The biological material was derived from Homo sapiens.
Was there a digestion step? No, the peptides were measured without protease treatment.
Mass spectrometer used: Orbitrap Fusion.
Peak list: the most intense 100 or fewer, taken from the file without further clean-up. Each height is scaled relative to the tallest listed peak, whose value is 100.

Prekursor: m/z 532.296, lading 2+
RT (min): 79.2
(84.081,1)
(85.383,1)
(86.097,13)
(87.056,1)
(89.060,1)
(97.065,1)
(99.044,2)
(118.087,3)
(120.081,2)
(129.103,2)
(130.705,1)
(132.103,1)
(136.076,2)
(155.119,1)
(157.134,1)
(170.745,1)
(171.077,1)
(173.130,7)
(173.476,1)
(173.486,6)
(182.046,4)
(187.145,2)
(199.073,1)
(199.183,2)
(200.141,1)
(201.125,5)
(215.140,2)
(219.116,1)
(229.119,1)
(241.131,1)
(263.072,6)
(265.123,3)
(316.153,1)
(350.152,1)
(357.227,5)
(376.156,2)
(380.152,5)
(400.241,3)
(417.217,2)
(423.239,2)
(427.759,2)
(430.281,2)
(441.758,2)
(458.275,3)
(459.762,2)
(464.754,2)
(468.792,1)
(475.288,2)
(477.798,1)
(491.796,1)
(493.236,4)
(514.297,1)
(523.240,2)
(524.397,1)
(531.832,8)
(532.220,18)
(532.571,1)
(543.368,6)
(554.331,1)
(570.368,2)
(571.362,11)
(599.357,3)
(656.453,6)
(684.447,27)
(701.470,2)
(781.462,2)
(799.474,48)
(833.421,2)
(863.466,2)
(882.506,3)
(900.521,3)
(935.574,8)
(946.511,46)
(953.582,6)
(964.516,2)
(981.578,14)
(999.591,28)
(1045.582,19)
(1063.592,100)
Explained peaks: immonium L/I (86.10) | y_1 (118.09) | a_2 (173.13) | TI-CO internal (187.15) | b_2 (201.13) | TI internal (215.14) | LD internal (229.12) | DM[+15.9949] internal (263.07) | y_2 (265.12) | y_3-CH4SO (316.15) | b_3 (357.23) | LDM[+15.9949] internal (376.16) | y_3 (380.15) | b_7++ (400.24) | y_7-H2O++ (423.24) | a_4 (430.28) | b_4 (458.28) | b_8-H2O++ (464.75) | y_4 (493.24) | a_5 (543.37) | b_5-NH3 (554.33) | b_5 (571.36) | a_6 (656.45) | b_6 (684.45) | b_7-H2O (781.46) | b_7 (799.47) | y_7 (863.47) | b_8-CH4SO (882.51) | b_8 (946.51) | prec (1063.59)
Putative peptide: SLRTILDM[+15.9949]V, secure
PTMs: oxidation on M8 | Formula: C45H82N12O15S | Theoretical neutral mass: 1062.5743 Da | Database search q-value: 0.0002 | Organism: Homo sapiens | Precursor neutral mass: 1062.577 Da | Stretches of unproven order: S1-L2